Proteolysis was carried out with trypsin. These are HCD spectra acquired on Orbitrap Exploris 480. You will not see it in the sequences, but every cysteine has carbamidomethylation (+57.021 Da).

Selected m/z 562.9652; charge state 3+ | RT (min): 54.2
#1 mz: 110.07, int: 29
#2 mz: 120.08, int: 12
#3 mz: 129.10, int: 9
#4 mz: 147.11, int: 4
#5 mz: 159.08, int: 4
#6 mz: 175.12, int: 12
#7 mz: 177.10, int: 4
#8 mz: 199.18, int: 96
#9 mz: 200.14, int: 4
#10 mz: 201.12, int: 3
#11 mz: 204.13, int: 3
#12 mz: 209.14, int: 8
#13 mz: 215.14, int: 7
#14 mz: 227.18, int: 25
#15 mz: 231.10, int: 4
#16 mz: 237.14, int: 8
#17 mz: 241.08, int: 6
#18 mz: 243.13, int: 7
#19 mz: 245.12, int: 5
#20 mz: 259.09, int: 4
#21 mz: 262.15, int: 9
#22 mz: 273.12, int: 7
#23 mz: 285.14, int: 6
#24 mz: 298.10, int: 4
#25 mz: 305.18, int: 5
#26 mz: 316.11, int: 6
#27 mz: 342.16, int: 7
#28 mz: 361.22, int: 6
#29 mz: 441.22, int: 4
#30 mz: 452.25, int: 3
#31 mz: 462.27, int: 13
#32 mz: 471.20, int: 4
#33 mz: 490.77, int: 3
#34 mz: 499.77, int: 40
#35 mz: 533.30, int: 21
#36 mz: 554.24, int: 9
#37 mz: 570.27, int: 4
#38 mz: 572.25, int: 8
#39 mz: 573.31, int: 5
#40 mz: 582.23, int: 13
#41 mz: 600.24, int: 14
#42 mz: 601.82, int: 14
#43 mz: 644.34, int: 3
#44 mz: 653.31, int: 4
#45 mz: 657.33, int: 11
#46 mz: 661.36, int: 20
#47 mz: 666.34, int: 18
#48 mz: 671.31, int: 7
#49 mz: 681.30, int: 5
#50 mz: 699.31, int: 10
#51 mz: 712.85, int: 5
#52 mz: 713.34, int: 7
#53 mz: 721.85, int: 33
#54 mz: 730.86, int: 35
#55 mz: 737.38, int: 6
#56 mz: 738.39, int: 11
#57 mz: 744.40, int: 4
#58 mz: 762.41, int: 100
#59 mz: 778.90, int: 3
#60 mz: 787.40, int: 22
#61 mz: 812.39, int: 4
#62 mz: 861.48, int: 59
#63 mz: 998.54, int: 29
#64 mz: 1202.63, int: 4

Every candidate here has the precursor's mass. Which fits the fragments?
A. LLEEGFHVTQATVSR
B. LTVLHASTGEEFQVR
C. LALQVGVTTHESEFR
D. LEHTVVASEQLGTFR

Choice A, LLEEGFHVTQATVSR.

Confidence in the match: 99%
Peak labels: 110.07 H immonium, 120.08 F immonium, 175.12 y1, 199.18 a2, 201.12 int. VT, 209.14 int. HV-CO, 215.14 int. LE-CO, 227.18 b2, 231.10 int. EE-CO, 237.14 int. HV, 241.08 int. EE-H2O, 243.13 int. LE, 245.12 y2-NH3, 259.09 int. EE, 262.15 y2, 285.14 int. FH, 298.10 int. EEG-H2O, 316.11 int. EEG, 342.16 int. GFH, 361.22 y3, 441.22 int. GFHV, 462.27 y4, 471.20 int. EGFH, 490.77 y9-H2O²⁺, 499.77 y9²⁺, 533.30 y5, 573.31 y10²⁺, 601.82 y11²⁺, 644.34 y6-NH3, 657.33 y12-H2O²⁺, 661.36 y6, 666.34 y12²⁺, 721.85 y13-H2O²⁺, 730.86 y13²⁺, 744.40 y7-H2O, 762.41 y7, 787.40 y14²⁺, 861.48 y8, 998.54 y9, 1202.63 y11
Probable co-eluting peptide: TGNLGEVFTGK (2+, m/z 561.79): 147.11 y1, 159.08 b2, 204.13 y2, 273.12 b3, 305.18 y3, 452.25 y4, 737.38 y7